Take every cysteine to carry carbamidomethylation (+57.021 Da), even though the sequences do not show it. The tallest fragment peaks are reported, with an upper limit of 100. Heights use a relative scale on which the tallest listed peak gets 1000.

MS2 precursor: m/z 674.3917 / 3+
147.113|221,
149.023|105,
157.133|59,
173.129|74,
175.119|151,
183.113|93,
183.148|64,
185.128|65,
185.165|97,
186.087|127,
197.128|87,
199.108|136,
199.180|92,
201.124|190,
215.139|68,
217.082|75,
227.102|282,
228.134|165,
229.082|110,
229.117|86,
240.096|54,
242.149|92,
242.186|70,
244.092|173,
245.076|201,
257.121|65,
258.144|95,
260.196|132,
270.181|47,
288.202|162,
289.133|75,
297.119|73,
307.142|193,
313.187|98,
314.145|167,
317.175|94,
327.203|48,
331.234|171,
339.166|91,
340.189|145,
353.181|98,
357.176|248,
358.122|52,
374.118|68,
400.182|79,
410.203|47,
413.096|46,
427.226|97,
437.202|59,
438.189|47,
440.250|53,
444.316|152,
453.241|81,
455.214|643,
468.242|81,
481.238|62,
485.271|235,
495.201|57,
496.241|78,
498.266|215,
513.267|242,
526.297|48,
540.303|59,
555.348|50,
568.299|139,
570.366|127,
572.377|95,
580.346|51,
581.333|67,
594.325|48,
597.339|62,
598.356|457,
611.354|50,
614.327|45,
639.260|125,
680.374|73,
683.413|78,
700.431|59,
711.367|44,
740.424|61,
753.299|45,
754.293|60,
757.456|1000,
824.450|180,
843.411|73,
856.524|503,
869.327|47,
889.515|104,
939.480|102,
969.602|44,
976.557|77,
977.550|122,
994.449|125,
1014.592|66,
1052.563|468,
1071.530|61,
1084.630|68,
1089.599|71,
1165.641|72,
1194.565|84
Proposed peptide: IKNEIPELDIVGQQLAIK - confident
Mods: none | Molecular formula: C91H157N23O28 | Calculated monoisotopic mass: 2020.1568 Da | Mass error: -1.8 ppm | Bond coverage: 14 of 17 | Protein match: IST1 homolog (G4M074) | Residues the ladder does not order: I1-K2, N3-E4, P6-E7
Fragment annotation: 147.113 = y1 +K, 260.196 = y2 +I, 331.234 = y3 +A, 444.316 = y4 +L, 572.377 = y5 +Q, 700.431 = y6 +Q, 757.456 = y7 +G, 856.524 = y8 +V, 969.602 = y9 +I, 1084.630 = y10 +D, 242.186 = b2 +IK, 485.271 = b4 +NE, 598.356 = b5 +I, 824.450 = b7 +PE, 1052.563 = b9 +LD, 1165.641 = b10 +I, 555.348 = y5-NH3, 683.413 = y6-NH3, 740.424 = y7-NH3, 468.242 = b4-NH3, 580.346 = b5-H2O, 581.333 = b5-NH3, 270.181 = IVG internal, 313.187 = QLA internal, 314.145 = GQQ internal, 339.166 = NEI-H2O internal, 357.176 = NEI internal, 427.226 = GQQL internal, 455.214 = PELD internal, 568.299 = PELDI internal

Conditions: This sample is of Schistosoma mansoni origin. Sample conditions: material: male posterior third (back end); time: adult, 45 days after mouse infection; sex: male. Protein digestion was performed with trypsin.